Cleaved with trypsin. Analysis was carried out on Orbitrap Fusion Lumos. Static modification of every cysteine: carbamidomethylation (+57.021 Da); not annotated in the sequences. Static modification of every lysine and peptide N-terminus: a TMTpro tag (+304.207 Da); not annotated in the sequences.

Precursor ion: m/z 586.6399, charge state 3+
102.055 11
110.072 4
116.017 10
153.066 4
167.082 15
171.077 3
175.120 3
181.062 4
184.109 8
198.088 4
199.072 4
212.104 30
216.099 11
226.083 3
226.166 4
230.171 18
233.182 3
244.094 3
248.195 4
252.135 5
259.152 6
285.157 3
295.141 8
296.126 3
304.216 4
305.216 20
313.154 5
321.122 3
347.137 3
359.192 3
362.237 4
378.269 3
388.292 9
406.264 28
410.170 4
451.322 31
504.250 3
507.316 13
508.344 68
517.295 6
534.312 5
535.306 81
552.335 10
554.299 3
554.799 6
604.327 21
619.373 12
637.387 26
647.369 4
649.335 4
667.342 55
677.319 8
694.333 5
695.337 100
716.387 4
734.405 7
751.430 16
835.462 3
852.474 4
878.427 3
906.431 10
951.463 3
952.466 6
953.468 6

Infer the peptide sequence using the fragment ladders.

With m/z 586.6399 and charge 3+, the precursor has a neutral mass of 1756.898 Da.

Reading from the C-terminal end, the y series starts at water plus a proton (19.018):
y1 451.322: +432.304 = K(+304.21)
y2 508.344: +57.022 = G
y3 637.387: +129.043 = E
y4 751.430: +114.043 = N
y5 852.474: +101.044 = T
Gap from the last y ion to MH+: 905.43 = unidentified residues

b series read N-terminus first; origin at a proton (1.007):
b1 406.264: +405.257 = T with the terminal +304.21
b2 535.306: +129.042 = E
b3 695.337: +160.031 = C(+57.02)
b5 906.431: +211.094 = a gap that may be N + P (this step gives no order)

Reading, N- to C-terminus: TEC[211.094]TNEGK (unresolved stretches are given as masses).

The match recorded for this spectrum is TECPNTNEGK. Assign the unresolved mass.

PN weighs 211.096, for the gap of 211.094.
Calculated mass 1756.891 Da; observed 1756.898 Da.

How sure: 0.99
Ion assignments: 695.337 -> b(3), 535.306 -> b(2), 508.344 -> y(2), 667.342 -> a(3), 451.322 -> y(1), 212.104 -> internal PN, 406.264 -> b(1), 637.387 -> y(3), 305.216 -> whole tag, 751.430 -> y(4), 507.316 -> a(2), 619.373 -> y(3)-H2O, 216.099 -> internal NT, 102.055 -> imm. E, 906.431 -> b(5), 184.109 -> internal PN-CO, 295.141 -> internal PNT-H2O, 734.405 -> y(4)-NH3, 517.295 -> b(2)-H2O, 313.154 -> internal PNT, 852.474 -> y(5), 198.088 -> internal NT-H2O, 226.166 -> y(1) 2+, 378.269 -> a(1), 226.083 -> internal NE-H2O, 244.094 -> internal NE